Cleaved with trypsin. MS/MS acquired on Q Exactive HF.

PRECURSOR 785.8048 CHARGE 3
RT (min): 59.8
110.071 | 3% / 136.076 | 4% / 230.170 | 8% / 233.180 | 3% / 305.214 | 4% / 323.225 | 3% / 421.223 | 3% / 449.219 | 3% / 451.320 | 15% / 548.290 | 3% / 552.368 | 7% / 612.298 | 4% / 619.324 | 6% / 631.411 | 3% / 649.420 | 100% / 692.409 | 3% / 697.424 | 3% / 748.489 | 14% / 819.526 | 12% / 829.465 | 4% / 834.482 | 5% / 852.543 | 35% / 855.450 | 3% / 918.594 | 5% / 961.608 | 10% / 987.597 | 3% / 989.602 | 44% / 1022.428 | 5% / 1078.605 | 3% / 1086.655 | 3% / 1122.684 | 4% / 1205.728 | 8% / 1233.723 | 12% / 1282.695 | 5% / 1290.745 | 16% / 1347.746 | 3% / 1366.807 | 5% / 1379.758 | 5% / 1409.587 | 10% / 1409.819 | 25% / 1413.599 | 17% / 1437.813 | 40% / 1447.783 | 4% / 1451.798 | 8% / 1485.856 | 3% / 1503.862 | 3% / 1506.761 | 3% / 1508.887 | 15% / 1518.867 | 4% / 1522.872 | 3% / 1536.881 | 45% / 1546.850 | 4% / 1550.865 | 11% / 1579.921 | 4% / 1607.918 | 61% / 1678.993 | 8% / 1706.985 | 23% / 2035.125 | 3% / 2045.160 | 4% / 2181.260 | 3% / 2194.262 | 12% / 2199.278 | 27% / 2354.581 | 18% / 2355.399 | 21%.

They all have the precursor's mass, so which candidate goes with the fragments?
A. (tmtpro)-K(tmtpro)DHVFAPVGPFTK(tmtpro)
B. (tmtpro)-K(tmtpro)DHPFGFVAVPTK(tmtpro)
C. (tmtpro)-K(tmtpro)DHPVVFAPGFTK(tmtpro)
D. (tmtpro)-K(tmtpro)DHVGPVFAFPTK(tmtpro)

Answer: B
b and y ions matched in the spectrum: 6 for A, 18 for B, 7 for C and 8 for D.

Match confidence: confident
What each peak is:
| m/z | ion |
|---|---|
| 110.071 | imm. H |
| 305.214 | whole tag |
| 449.219 | PFGF internal |
| 451.320 | y1+ |
| 548.290 | PFGFV internal |
| 552.368 | y2+ |
| 619.324 | PFGFVA internal |
| 631.411 | y3-H2O+ |
| 649.420 | y3+ |
| 748.489 | y4+ |
| 819.526 | y5+ |
| 852.543 | b2+ |
| 918.594 | y6+ |
| 961.608 | a3+ |
| 989.602 | b3+ |
| 1086.655 | b4+ |
| 1122.684 | y8+ |
| 1205.728 | a5+ |
| 1233.723 | b5+ |
| 1290.745 | b6+ |
| 1366.807 | y10+ |
| 1409.819 | a7+ |
| 1437.813 | b7+ |
| 1485.856 | y11-H2O+ |
| 1503.862 | y11+ |
| 1508.887 | a8+ |
| 1518.867 | b8-H2O+ |
| 1536.881 | b8+ |
| 1579.921 | a9+ |
| 1607.918 | b9+ |
| 1678.993 | a10+ |
| 1706.985 | b10+ |
| 2355.399 | precursor+ |